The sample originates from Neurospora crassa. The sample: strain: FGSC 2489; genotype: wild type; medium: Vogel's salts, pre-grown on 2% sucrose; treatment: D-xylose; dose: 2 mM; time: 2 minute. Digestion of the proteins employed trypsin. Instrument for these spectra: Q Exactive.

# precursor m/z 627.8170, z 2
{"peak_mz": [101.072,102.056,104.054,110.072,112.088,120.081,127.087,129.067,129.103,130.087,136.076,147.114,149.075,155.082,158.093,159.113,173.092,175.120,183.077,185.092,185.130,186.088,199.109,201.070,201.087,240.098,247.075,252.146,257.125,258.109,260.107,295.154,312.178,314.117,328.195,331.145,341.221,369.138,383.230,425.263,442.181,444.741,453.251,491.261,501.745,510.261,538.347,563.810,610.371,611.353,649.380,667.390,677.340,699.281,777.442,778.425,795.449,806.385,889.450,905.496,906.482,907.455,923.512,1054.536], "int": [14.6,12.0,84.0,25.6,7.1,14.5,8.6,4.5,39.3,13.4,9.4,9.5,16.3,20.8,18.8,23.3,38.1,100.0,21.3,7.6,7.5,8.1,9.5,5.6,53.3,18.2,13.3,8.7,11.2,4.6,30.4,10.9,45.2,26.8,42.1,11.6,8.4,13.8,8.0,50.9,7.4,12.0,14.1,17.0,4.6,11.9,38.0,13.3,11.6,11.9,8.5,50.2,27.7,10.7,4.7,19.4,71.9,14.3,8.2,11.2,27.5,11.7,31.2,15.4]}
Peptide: EAMQQEILHR
Probability: 0.99
PTMs: none
Mass error: +0.6 ppm
Bond coverage: 8 of 9
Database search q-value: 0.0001
Species: Neurospora crassa
Observed mass: 1253.619 Da
Peak annotations: y1 at 175.120 | M immonium at 104.054 | y6 at 795.449 | b2 at 201.087 | y3 at 425.263 | y5 at 667.390 | y2 at 312.178 | a2 at 173.092 | y4 at 538.347 | y7 at 923.512 | int. MQ at 260.107 | y7-NH3 at 906.482 | b3-H2O at 314.117 | H immonium at 110.072 | b2-H2O at 183.077 | y6-NH3 at 778.425 | y1-NH3 at 158.093 | int. QE-H2O at 240.098 | Q immonium at 101.072 | y7-H2O++ at 453.251 | a1 at 102.056 | int. AMQ at 331.145 | int. QQ at 257.125 | y7-H2O at 905.496 | y2-NH3 at 295.154 | b6-H2O at 699.281 | y5-H2O at 649.380 | b4-H2O at 442.181 | R-NH3 immonium at 112.088 | y6-H2O at 777.442 | int. QE at 258.109